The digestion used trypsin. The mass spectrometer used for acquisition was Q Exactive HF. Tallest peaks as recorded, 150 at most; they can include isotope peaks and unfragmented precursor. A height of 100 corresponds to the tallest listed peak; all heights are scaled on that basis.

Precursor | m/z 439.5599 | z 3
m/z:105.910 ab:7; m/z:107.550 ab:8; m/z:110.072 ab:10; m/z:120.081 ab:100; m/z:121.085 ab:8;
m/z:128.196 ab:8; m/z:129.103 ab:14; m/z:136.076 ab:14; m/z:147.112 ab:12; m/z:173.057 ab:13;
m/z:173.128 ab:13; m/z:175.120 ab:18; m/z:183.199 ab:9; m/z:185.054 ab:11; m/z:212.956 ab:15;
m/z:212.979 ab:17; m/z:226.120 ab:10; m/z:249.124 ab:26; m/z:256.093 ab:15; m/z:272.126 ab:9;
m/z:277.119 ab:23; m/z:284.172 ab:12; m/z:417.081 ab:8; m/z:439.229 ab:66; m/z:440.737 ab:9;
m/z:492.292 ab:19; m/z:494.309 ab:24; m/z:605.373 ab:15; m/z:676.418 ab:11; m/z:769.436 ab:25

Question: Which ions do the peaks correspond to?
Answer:
110.072,imm. H
120.081,imm. F
121.085,imm. F 13C
129.103,y1-H2O
147.112,y1
173.057,b2
249.124,internal FE-CO
272.126,b3
277.119,internal FE
284.172,y2
494.309,y4
769.436,y7

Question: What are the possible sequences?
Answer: DGVFEAGFPLHK - near certain